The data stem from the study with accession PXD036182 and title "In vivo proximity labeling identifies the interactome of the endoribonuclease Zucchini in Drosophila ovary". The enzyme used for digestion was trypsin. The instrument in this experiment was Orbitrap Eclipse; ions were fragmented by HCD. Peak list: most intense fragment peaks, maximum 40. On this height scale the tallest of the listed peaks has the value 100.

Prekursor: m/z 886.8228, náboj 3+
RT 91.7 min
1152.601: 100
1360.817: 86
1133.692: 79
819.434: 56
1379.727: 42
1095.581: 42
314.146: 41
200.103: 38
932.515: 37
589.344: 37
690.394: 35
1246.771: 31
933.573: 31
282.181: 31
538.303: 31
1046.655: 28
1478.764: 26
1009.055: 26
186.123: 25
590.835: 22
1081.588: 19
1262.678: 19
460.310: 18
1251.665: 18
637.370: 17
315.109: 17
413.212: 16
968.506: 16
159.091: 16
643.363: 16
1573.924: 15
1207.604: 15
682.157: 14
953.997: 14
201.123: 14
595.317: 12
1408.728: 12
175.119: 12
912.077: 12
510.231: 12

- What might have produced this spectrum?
  - VTVLETPPMIVVGAVGYIETPFGLR, probability 99%

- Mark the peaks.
  175.119 y1
201.123 b2
282.181 b3-H2O
538.303 PPMIV internal
589.344 y5
637.370 PPMIVV internal
643.363 b6
690.394 y6
819.434 y7
932.515 y8
968.506 b9
1081.588 b10
1095.581 y9
1152.601 y10
1251.665 y11
1379.727 y13

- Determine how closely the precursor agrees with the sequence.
  The theoretical value, m/z 886.8240, yields a relative error of -1.4 ppm.

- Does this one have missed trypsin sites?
  Missed cleavages: none.